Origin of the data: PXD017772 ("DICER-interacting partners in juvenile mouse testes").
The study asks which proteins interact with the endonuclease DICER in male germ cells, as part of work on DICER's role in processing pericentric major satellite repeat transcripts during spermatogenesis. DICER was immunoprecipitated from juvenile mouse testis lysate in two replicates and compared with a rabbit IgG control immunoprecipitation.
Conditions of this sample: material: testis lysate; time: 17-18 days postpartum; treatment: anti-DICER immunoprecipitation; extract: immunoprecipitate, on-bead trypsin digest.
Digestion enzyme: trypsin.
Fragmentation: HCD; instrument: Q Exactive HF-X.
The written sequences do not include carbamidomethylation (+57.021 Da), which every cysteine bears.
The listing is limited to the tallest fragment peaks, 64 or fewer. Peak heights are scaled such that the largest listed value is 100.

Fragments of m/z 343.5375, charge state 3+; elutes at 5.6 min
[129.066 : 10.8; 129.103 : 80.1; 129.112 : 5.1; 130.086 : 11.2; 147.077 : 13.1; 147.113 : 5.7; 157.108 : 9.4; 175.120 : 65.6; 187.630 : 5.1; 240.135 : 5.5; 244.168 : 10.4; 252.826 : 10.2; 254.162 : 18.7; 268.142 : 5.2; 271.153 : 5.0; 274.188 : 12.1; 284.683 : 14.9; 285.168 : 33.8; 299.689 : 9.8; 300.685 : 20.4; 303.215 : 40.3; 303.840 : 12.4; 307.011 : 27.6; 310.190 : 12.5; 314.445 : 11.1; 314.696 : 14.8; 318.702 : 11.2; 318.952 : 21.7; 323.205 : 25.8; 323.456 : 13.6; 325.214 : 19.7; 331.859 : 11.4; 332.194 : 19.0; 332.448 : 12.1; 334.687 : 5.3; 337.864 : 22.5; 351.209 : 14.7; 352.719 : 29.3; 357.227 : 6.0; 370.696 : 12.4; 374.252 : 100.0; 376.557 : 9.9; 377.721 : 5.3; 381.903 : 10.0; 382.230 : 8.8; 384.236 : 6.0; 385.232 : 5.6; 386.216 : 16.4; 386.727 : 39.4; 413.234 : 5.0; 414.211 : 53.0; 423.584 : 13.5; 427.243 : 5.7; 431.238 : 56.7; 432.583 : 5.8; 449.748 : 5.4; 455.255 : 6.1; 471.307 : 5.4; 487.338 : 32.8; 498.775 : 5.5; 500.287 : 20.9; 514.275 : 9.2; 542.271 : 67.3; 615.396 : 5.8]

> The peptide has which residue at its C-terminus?
Arginine, R.

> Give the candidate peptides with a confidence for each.
RQEQIAKR
Probability: 99%
Other possibilities: nothing close

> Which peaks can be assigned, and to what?
175.12 -> y1; 303.22 -> y2; 374.25 -> y3; 187.63 -> y3^2; 487.34 -> y4; 615.40 -> y5; 285.17 -> b2; 414.21 -> b3; 542.27 -> b4; 157.11 -> y1-18; 357.23 -> y3-17; 299.69 -> y5-17^2; 268.14 -> b2-17; 129.11 -> a1; 386.22 -> a3; 514.28 -> a4; 337.86 -> parent-17^3

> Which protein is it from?
Small ribosomal subunit protein eS6 (Rps6, P62754), residues 224 to 231.